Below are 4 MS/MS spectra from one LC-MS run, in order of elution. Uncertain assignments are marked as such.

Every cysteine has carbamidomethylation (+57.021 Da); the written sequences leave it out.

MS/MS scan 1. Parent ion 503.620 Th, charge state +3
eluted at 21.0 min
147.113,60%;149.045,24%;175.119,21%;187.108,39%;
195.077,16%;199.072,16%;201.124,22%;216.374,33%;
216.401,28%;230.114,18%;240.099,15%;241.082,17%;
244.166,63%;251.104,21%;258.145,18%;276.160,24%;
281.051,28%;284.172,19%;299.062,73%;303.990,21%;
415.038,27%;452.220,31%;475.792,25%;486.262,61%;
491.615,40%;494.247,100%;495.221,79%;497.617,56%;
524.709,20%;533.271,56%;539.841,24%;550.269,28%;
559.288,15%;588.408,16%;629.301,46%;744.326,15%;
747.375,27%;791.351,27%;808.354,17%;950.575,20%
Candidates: {"EDSVKPGAHLTVKK": "medium, 65%"}
Annotated peaks: 147.113 [y1] | 452.220 [b9-H2O++] | 475.792 [y9++] | 497.617 [p-H2O+++] | 539.841 [y10++] | 559.288 [b11-H2O++] | 588.408 [y5] | 950.575 [y9]

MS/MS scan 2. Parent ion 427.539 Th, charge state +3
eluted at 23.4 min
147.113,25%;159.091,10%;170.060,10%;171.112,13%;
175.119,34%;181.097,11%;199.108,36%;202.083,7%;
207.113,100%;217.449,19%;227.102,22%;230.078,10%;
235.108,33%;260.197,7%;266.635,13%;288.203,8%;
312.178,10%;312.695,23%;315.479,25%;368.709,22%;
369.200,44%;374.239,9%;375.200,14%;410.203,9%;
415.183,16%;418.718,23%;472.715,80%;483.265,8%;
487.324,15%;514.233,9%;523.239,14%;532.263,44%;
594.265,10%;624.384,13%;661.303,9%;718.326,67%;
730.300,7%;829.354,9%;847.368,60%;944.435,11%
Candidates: {"WEGGDPGVAHQK": "low, 50%"}
Annotated peaks: 147.113 [y1] | 159.091 [immonium W] | 368.709 [y7++] | 483.265 [y4]
Another precursor seems to contribute: AYTPEGEYGHR (3+), giving 175.119 [y1] | 235.108 [b2] | 312.178 [y2] | 369.200 [y3] | 532.263 [y4] | 661.303 [y5] | 718.326 [y6] | 847.368 [y7]

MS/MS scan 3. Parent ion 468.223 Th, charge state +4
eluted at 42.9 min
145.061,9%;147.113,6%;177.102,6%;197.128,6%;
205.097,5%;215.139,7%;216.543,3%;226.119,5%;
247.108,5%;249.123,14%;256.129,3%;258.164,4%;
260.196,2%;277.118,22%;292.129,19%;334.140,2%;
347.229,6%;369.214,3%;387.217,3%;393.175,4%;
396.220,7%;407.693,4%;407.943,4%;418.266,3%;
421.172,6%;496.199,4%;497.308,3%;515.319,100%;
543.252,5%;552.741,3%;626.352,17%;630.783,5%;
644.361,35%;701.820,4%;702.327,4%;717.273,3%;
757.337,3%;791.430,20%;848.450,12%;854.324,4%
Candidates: {"ELPQAAGVLHHCCSYK": "fairly high, 90%"}
Elemental formula: C80H124N24O24S2; Calculated mass: 1868.8662 Da; Residues whose order the peaks leave open: E1-L2, P3-Q4, G7-V8, C12-Y15
Annotated peaks: 147.113 [y1] | 215.139 [a2] | 407.693 [y14++++] | 407.943 [y14++++ M+1] | 496.199 [y7++] | 543.252 [y14+++] | 552.741 [y8++] | 630.783 [y10++] | 701.820 [y12++] | 702.327 [y12++ M+1] | 717.273 [y5] | 757.337 [y13-NH3++] | 854.324 [y6]
Another precursor seems to contribute: SGFEPASLK (2+), giving 145.061 [b2] | 260.196 [y2] | 292.129 [b3] | 347.229 [y3] | 418.266 [y4] | 421.172 [b4] | 515.319 [y5] | 644.361 [y6] | 791.430 [y7] | 848.450 [y8]

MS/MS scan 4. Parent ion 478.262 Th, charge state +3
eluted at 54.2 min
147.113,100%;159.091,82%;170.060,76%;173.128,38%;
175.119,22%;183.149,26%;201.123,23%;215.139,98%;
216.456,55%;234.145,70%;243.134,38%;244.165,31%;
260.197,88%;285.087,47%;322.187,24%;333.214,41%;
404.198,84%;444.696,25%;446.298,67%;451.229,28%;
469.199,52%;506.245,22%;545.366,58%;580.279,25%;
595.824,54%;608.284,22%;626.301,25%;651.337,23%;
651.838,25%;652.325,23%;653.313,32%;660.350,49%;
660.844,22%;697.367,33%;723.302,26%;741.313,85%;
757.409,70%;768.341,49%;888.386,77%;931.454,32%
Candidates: {"IEGTFKGPEVDLK": "fairly high, 90%"}
Elemental formula: C65H105N15O21; Calculated mass: 1431.7609 Da; Protein match: AHNAK nucleoprotein (AHNAK, A0A3Q1NE82); Location: 4616-4628; Species: Bos taurus; Residues whose order the peaks leave open: G3-K6, G7-D11
Annotated peaks: 147.113 [y1] | 215.139 [a2] | 243.134 [b2] | 260.197 [y2] | 595.824 [y11++] | 651.337 [y12-H2O++] | 651.838 [y12-NH3++] | 660.350 [y12++] | 757.409 [y7]

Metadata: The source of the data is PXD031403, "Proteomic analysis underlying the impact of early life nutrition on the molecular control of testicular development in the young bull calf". Source species: Bos taurus. Proteolytic enzyme: trypsin. Instrument and fragmentation method: Q Exactive, HCD.